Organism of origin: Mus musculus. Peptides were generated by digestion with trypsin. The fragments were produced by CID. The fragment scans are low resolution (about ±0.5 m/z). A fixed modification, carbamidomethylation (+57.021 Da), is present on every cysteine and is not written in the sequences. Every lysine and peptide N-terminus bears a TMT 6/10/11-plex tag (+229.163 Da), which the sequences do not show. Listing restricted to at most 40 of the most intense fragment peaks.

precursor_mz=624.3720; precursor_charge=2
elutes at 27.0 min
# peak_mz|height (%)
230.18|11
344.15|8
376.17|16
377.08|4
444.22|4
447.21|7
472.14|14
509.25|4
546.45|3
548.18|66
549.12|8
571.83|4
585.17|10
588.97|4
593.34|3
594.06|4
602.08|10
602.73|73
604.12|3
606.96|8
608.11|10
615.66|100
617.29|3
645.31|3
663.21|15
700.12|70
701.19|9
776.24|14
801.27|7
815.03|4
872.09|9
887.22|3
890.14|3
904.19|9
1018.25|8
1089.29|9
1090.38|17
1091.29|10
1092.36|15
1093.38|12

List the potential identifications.
1) NQLDTAK 99%

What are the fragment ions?
344.15 -> b1, 376.17 -> y1, 377.08 -> y1 iso1, 447.21 -> y2, 472.14 -> b2, 548.18 -> y3, 549.12 -> y3 iso1, 585.17 -> b3, 615.66 -> precursor-H2O(2+), 645.31 -> y4-H2O, 663.21 -> y4, 700.12 -> b4, 701.19 -> b4 iso1, 776.24 -> y5, 801.27 -> b5, 872.09 -> b6, 887.22 -> y6-NH3, 904.19 -> y6

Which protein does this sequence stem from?
ATP-binding cassette sub-family A member 2 (Abca2, P41234), residues 288 to 294.